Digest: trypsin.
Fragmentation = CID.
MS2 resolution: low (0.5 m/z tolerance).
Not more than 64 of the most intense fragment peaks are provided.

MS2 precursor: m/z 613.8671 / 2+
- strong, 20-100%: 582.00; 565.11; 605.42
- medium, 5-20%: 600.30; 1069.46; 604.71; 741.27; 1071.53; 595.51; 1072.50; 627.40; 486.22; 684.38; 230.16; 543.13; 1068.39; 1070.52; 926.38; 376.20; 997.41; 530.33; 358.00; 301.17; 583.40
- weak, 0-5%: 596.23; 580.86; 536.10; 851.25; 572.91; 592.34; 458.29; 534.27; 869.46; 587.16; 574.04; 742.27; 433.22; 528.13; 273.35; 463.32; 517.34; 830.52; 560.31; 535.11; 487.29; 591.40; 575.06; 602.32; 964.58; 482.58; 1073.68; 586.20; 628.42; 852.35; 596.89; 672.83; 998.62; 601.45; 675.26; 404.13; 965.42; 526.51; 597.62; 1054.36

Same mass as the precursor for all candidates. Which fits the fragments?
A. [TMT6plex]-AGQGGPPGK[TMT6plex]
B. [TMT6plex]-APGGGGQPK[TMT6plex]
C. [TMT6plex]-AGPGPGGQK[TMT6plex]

[TMT6plex]-AGQGGPPGK[TMT6plex], candidate A.

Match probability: 99%
Explained peaks:
y1 +K[TMT6plex]: 376.20
y2 +G: 433.22
y3 +P: 530.33
y4 +P: 627.40
y5 +G: 684.38
y6 +G: 741.27
y7 +Q: 869.46
y8 +G: 926.38
b1 +[TMT6plex]-A: 301.17
b3 +GQ: 486.22
b5 +GG: 600.30
a3: 458.29
prec-H2O++: 604.71
b3 13C: 487.29
b5 13C: 601.45
y4 13C: 628.42
y6 13C: 742.27